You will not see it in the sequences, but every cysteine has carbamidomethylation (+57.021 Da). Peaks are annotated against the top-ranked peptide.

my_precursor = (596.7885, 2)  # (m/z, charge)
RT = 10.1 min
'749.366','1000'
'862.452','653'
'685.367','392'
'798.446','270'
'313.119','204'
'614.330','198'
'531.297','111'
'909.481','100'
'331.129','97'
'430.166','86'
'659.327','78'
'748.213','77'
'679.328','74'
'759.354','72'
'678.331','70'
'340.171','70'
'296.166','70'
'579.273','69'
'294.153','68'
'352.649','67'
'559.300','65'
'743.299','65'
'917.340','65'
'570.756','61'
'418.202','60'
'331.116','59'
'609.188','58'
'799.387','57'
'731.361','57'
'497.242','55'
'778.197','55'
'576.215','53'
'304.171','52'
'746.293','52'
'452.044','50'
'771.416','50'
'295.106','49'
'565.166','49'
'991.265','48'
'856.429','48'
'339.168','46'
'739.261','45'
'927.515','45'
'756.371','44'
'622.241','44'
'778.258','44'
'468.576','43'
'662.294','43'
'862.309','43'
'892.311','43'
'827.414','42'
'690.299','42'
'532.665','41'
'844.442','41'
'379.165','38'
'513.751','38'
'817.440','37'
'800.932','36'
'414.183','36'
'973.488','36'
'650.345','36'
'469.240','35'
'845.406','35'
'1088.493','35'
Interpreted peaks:
- 304.171: y2
- 313.119: b3-H2O
- 331.129: b3
- 418.202: y3
- 497.242: b5-H2O
- 531.297: y4
- 614.330: y5-CH4SO
- 662.294: b6
- 678.331: y5
- 685.367: y6-CH4SO
- 731.361: y6-H2O
- 749.366: y6
- 844.442: y7-H2O
- 845.406: y7-NH3
- 862.452: y7
- 973.488: y8-NH3
Peptide: DSQIAM[Oxidation]LNER
Match probability: 0.99
Alternative assignments: -
Molecular formula: C47H81N15O19S
Precursor mass error: +5.9 ppm
Intensity explained: 53%
Bond coverage: 6 of 9
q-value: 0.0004
Stretches of unproven order: D1-Q3, E9-R10

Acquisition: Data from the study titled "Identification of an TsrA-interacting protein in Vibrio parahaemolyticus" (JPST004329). Sample conditions: organism: Vibrio parahaemolyticus; strain: RIMD2210633. Proteins were digested with trypsin.